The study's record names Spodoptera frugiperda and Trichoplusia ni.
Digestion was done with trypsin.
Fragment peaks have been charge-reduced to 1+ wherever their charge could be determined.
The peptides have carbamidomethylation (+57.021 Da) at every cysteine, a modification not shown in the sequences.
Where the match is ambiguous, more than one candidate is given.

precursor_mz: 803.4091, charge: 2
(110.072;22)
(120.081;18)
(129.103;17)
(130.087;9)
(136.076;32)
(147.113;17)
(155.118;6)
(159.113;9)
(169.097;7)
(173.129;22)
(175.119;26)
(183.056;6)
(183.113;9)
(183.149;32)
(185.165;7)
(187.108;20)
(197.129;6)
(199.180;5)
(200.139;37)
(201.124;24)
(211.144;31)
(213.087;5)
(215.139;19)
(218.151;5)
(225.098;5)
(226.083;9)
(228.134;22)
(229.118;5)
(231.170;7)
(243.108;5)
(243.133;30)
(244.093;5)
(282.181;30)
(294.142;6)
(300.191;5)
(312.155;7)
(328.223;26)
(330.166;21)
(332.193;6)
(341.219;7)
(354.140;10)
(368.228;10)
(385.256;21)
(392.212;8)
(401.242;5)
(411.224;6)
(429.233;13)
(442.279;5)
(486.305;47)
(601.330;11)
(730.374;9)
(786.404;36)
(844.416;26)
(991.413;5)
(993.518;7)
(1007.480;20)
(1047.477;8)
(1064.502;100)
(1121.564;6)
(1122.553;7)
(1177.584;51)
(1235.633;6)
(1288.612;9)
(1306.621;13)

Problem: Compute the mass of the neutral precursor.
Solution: 1604.804 Da. Working: subtract the proton mass 1.00728 from the m/z, then multiply by 2.

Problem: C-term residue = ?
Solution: Residue: arginine (R).

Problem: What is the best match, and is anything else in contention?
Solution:
* VSIELGYNEDTPLR | near certain

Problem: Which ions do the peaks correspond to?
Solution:
mz,ion
175.119,y1
385.256,y3
486.305,y4
601.330,y5
730.374,y6
844.416,y7
1007.480,y8
1064.502,y9
1177.584,y10
1306.621,y11
187.108,b2
300.191,b3
429.233,b4
368.228,y3-NH3
1047.477,y9-NH3
1288.612,y11-H2O
169.097,b2-H2O
282.181,b3-H2O
411.224,b4-H2O
159.113,a2
401.242,a4
173.129,internal-SI-CO
183.113,internal-SI-H2O
183.149,internal-PL-CO
201.124,internal-SI
211.144,internal-PL
215.139,internal-IE-CO
226.083,internal-NE-H2O
243.133,internal-IE
244.093,internal-NE
312.155,internal-SIE-H2O
330.166,internal-SIE
136.076,immonium Y

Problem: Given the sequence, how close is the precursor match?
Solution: The expected m/z is 803.4096, making the error -0.6 ppm.